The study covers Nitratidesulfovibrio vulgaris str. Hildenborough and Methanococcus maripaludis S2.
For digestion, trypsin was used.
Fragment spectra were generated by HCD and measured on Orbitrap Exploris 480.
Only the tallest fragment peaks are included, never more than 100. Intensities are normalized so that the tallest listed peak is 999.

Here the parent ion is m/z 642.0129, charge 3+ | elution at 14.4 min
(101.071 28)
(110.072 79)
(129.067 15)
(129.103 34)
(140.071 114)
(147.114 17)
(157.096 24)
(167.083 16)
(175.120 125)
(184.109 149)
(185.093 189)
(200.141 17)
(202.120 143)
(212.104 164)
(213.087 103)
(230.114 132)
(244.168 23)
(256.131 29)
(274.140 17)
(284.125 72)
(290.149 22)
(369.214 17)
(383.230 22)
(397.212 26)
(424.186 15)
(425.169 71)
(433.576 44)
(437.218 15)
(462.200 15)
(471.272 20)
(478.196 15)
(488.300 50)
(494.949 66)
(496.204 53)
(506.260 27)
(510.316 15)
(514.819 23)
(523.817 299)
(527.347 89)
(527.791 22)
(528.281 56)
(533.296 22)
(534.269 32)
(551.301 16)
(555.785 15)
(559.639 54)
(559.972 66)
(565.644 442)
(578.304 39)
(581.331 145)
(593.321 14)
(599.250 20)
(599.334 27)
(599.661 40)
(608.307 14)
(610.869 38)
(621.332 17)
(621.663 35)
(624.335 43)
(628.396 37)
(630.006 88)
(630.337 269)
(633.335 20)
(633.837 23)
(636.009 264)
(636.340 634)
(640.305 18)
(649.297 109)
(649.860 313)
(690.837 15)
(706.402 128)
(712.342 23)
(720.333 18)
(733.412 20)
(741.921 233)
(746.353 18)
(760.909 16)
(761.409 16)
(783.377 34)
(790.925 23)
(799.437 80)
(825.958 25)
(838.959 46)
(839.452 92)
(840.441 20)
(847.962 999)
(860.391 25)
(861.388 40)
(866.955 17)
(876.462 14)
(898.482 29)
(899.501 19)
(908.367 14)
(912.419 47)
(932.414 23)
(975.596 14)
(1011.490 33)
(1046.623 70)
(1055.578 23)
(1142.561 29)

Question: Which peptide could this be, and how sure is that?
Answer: QTPDALHDAPLHTPVRR
Estimated probability: 99%

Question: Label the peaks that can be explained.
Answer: {"847.962": "y15^2", "636.340": "precursor-NH3^3", "565.644": "y15^3", "649.860": "y11^2", "523.817": "y9^2", "636.009": "precursor-H2O^3", "741.921": "y13^2", "212.104": "b2-H2O", "581.331": "y10^2", "202.120": "a2", "230.114": "b2", "706.402": "y12^2", "175.120": "y1", "649.297": "PDALHD internal", "213.087": "b2-NH3", "839.452": "y15-NH3^2", "527.347": "y4", "799.437": "y14^2", "110.072": "imm(H)", "284.125": "PDA internal", "425.169": "b4-NH3", "1046.623": "y9", "496.204": "b5-NH3", "488.300": "y8^2", "838.959": "y15-H2O^2", "628.396": "y5", "534.269": "PDALH internal", "1142.561": "b11-NH3", "898.482": "y16^2", "101.071": "a1", "397.212": "PDAL internal", "860.391": "b8-H2O", "790.925": "y14-NH3^2", "932.414": "b9-NH3", "383.230": "y6^2", "533.296": "y14^3", "733.412": "y13-NH3^2", "640.305": "b12-NH3^2", "746.353": "b7-NH3", "690.837": "b13-NH3^2", "437.218": "DALH internal", "510.316": "y4-NH3", "424.186": "b4-H2O", "975.596": "y8", "608.307": "b6-H2O"}